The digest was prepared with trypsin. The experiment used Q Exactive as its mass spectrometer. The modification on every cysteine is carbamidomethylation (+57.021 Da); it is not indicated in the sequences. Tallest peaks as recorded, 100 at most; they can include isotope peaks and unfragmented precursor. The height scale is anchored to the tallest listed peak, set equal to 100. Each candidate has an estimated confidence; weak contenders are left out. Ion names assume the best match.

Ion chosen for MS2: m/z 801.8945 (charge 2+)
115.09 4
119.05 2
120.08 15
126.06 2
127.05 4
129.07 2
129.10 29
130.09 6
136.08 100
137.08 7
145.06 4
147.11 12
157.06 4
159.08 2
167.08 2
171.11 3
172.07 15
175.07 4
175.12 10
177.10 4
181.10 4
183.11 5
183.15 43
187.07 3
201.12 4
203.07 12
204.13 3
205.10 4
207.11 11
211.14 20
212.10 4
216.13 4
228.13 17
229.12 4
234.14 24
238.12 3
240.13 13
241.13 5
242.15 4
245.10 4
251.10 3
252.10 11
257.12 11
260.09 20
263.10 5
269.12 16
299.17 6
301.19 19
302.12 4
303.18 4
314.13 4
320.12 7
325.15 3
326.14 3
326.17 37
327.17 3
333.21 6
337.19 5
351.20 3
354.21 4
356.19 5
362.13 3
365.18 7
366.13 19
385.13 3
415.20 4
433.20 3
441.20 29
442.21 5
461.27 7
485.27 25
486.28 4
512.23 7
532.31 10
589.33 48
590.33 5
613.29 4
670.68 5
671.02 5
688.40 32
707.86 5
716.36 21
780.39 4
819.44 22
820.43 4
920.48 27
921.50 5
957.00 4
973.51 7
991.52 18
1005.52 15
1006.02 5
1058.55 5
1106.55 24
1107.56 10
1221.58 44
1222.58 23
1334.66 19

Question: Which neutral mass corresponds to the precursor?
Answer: It is 1601.774 Da, since (m/z − 1.00728) × 2 gives that value.

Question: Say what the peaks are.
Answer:
| m/z | ion |
|---|---|
| 129.10 | y1-18 |
| 130.09 | y1-17 |
| 147.11 | y1 |
| 172.07 | b2 |
| 216.13 | y2-18 |
| 228.13 | int. VGA |
| 234.14 | y2 |
| 241.13 | a3 |
| 252.10 | b3-17 |
| 257.12 | int. GAQ |
| 269.12 | b3 |
| 299.17 | int. AQV |
| 326.17 | int. PLD |
| 333.21 | y3 |
| 356.19 | int. VGAQ |
| 365.18 | b4-17 |
| 441.20 | int. PLDD |
| 461.27 | y4 |
| 512.23 | int. PLDDA |
| 532.31 | y5 |
| 589.33 | y6 |
| 590.33 | y6 iso1 |
| 613.29 | int. PLDDAT |
| 688.40 | y7 |
| 716.36 | y14^2 |
| 819.44 | y8 |
| 920.48 | y9 |
| 973.51 | y10-18 |
| 991.52 | y10 |
| 1106.55 | y11 |
| 1107.56 | y11 iso1 |
| 1221.58 | y12 |
| 1222.58 | y12 iso1 |
| 1334.66 | y13 |

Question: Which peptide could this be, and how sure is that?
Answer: GNPLDDATMVGAQVSK, 0.99

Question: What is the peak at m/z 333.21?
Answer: Peak at m/z 333.21, assigned y3: the last 3 residues (VSK), charge 1+.

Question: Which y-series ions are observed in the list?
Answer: y1, y2, y3, y4, y5, y6, y7, y8, y9, y10, y11, y12, y13 and y14.